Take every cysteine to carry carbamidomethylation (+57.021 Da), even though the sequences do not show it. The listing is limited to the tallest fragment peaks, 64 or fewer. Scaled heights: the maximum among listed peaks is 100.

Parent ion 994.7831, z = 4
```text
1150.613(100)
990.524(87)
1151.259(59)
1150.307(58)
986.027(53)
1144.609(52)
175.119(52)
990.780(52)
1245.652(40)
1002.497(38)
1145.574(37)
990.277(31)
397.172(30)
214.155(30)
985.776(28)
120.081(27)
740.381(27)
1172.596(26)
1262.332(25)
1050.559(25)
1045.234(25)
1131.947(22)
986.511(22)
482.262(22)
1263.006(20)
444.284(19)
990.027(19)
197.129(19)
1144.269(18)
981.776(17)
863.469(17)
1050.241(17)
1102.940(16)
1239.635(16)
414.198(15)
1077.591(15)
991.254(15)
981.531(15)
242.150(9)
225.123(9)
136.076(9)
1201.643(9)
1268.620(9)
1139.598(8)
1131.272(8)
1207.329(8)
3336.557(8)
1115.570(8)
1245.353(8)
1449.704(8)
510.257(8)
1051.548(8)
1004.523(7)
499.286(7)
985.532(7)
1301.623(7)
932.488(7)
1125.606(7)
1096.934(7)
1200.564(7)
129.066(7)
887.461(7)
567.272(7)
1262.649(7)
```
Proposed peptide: QIDGIGSGVNFQLNNQHKFNILILYSTTRKERDR with an M+1 precursor [possible]
Precursor neutral mass: 3975.103 Da (M+1 peak)
Peak annotations: 175.119: y1, 1050.241: y25³⁺, 1131.272: y28³⁺, 242.150: b2, 414.198: b4, 225.123: b2-NH3, 397.172: b4-NH3, 510.257: b5-NH3, 567.272: b6-NH3, 214.155: a2, 990.027: p-H2O⁴⁺, 990.277: p-NH3⁴⁺, 120.081: immonium F, 136.076: immonium Y, 990.524: p-NH3⁴⁺ iso1, 990.780: p-NH3⁴⁺ iso2

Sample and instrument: Sample: Homo sapiens. Peptides were generated by digestion with trypsin. MS/MS fragmentation: HCD.